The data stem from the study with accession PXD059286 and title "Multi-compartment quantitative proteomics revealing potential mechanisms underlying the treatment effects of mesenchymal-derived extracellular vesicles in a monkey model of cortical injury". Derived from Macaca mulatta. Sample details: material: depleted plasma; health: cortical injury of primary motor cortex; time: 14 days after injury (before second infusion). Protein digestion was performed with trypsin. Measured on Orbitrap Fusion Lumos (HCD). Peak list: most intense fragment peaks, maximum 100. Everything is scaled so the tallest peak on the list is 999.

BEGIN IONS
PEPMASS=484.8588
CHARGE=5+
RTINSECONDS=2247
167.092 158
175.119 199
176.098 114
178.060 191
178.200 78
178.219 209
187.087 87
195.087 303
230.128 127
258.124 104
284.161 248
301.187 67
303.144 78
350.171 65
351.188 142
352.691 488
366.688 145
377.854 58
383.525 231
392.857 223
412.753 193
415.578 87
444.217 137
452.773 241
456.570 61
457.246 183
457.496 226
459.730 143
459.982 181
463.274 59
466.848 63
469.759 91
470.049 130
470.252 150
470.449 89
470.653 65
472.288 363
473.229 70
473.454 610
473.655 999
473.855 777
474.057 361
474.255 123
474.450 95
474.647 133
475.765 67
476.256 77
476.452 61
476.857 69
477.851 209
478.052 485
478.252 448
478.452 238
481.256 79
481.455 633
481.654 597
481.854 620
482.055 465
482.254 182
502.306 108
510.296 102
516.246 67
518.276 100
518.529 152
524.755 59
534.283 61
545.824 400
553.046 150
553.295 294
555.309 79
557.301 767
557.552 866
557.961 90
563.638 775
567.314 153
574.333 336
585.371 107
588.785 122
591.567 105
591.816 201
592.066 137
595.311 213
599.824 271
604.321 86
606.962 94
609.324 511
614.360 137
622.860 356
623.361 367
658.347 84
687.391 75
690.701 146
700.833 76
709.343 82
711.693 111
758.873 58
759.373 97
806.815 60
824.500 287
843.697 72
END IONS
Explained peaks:
| m/z | ion |
|---|---|
| 175.119 | y1 |
| 472.288 | y4 |
| 585.371 | y5 |
| 452.773 | y7(2+) |
| 502.306 | y8(2+) |
| 545.824 | y9(2+) |
| 574.333 | y10(2+) |
| 622.860 | y11(2+) |
| 415.578 | y11(3+) |
| 510.296 | y13(3+) |
| 563.638 | y14(3+) |
| 609.324 | y15(3+) |
| 658.347 | y16(3+) |
| 690.701 | y17(3+) |
| 473.454 | y19(5+) |
| 195.087 | b2 |
| 351.188 | b3 |
| 176.098 | b3(2+) |
| 595.311 | b5 |
| 366.688 | b6(2+) |
| 524.755 | b8(2+) |
| 350.171 | b8(3+) |
| 588.785 | b9(2+) |
| 392.857 | b9(3+) |
| 444.217 | b11(3+) |
| 709.343 | b12(2+) |
| 473.229 | b12(3+) |
| 758.873 | b13(2+) |
| 711.693 | b18(3+) |
| 516.246 | b8-17(2+) |
| 167.092 | a2 |
| 567.314 | a5 |
| 481.256 | prec-18(5+) |
| 481.455 | prec-17(5+) |
| 473.655 | y19(5+)+i |
| 473.855 | y19(5+)+2i |
| 474.057 | y19(5+)+3i |
| 481.654 | prec-17(5+)+i |
| 481.854 | prec-17(5+)+2i |
| 482.055 | prec-17(5+)+3i |
| 623.361 | y11(2+)+i |
| 759.373 | b13(2+)+i |
Plausible peptides: {"GHRPFHC(+57.02)RQPGSVYRLPSLR": "near certain, 99%"}
Elemental formula: C106H166N38O26S
Intensity explained: 54%
Bond coverage: 17 of 19
Order taken from the database: Y14-R15, P17-S18